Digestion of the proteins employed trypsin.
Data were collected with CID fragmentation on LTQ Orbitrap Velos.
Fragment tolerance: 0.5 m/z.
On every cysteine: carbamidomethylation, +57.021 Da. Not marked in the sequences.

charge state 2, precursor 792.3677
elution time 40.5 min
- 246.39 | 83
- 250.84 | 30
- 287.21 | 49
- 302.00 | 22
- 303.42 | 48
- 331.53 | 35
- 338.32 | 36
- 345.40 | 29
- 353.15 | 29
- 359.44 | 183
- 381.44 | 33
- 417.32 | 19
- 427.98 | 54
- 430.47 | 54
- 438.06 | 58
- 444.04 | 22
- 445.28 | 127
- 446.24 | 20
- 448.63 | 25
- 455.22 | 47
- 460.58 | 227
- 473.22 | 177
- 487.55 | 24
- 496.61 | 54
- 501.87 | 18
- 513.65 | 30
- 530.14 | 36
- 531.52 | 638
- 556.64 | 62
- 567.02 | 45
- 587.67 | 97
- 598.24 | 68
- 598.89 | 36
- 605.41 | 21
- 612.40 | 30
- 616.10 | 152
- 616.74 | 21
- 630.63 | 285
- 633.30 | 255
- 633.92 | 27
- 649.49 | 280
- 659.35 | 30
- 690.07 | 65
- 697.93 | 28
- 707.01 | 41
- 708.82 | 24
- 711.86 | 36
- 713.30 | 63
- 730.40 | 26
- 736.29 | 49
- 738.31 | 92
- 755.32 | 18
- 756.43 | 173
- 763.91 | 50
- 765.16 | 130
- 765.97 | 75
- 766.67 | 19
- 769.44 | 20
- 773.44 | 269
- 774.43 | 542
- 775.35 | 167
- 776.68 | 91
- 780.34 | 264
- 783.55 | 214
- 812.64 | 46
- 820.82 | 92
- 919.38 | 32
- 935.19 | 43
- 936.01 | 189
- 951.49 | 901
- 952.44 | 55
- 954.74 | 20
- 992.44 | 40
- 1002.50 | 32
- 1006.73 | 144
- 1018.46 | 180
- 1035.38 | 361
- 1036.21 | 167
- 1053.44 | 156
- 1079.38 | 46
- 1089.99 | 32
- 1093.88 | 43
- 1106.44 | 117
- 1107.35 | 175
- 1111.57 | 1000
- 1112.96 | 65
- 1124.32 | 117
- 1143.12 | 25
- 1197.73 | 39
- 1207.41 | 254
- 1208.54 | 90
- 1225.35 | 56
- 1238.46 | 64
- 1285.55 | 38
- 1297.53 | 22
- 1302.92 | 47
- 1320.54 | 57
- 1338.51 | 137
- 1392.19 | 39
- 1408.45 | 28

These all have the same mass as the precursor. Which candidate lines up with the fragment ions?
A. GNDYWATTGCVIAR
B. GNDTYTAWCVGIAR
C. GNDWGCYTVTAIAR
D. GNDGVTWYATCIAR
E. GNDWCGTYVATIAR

Candidate E: GNDWCGTYVATIAR.

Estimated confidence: 0.99
Assignments: 246.39 y2+, 287.21 b3+, 359.44 y3+, 445.28 a4+, 455.22 b4-H2O+, 460.58 y4+, 473.22 b4+, 531.52 y5+, 605.41 a5+, 612.40 y6-H2O+, 616.10 b5-NH3+, 630.63 y6+, 633.30 b5+, 649.49 y11++, 773.44 b7-H2O+, 774.43 b7-NH3+, 775.35 b7-NH3+ 13C, 783.55 parent-H2O++, 951.49 y9+, 952.44 y9+ 13C, 1035.38 b9-H2O+, 1036.21 b9-H2O+ 13C, 1053.44 b9+, 1106.44 b10-H2O+, 1107.35 b10-NH3+, 1111.57 y10+, 1124.32 b10+, 1207.41 b11-H2O+, 1320.54 b12-H2O+, 1338.51 b12+